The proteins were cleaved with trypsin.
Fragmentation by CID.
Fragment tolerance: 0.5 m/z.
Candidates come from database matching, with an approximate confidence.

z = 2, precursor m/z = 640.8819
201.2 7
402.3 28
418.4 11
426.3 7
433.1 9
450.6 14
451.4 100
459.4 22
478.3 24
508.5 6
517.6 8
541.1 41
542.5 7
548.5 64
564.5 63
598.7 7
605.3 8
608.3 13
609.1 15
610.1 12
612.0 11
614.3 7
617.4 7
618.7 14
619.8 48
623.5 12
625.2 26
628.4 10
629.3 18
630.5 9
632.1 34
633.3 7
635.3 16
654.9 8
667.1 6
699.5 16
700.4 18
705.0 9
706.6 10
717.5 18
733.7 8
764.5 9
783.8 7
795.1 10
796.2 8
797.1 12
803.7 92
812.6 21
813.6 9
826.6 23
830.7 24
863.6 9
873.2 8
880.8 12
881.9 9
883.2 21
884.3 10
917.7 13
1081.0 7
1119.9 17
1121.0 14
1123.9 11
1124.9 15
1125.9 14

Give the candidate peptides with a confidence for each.
TVYNPAALK(tmtpro)
Chance of being right: 0.99

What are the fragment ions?
451.4: y1; 803.7: y5; 564.5: y2; 541.1: y7(2+); 632.1: p-H2O(2+); 402.3: y5(2+); 830.7: b8; 478.3: b4; 459.4: y6(2+); 812.6: b8-H2O; 629.3: b6-NH3; 717.5: b7; 700.4: b7-NH3; 635.3: y3; 699.5: b7-H2O; 917.7: y6; 628.4: b6-H2O; 706.6: y4; 630.5: b6-NH3 13C; 813.6: b8-H2O 13C; 617.4: y3-H2O; 201.2: b2

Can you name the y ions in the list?
y1, y2, y3, y4, y5, y6 and y7.

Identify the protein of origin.
RNA-binding protein 26 (RBM26, Q5T8P6), residues 697 to 705.

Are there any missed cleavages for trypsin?
No missed sites.

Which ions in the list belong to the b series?
b2, b4, b7 and b8.